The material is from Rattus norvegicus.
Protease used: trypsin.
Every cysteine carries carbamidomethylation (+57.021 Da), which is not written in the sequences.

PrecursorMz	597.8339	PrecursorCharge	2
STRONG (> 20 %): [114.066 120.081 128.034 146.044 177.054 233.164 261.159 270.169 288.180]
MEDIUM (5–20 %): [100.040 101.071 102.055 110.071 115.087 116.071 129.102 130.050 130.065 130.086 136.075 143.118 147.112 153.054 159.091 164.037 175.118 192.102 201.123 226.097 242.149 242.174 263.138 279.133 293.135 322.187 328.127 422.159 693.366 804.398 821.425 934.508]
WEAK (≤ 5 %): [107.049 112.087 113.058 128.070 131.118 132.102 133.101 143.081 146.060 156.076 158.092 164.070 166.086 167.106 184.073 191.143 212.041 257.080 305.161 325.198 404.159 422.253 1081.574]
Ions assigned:
  175.12 y1
  322.19 y2
  693.37 y6
  821.43 y7
  934.51 y8
  1081.57 y9
  261.16 b2
  158.09 y1-NH3
  305.16 y2-NH3
  804.40 y7-NH3
  233.16 a2
  101.07 Imm-Q
  112.09 Imm-R-NH3
  120.08 Imm-F
Sequences that fit:
* IFLQGNSIFR, probability 99%
Elemental formula: C56H87N15O14
Calculated mass: 1193.6557 Da
Mass error: -2.0 ppm
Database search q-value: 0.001
Protein match: Pro-epidermal growth factor (Egf, P07522)
Location: 50-59
Organism: Rattus norvegicus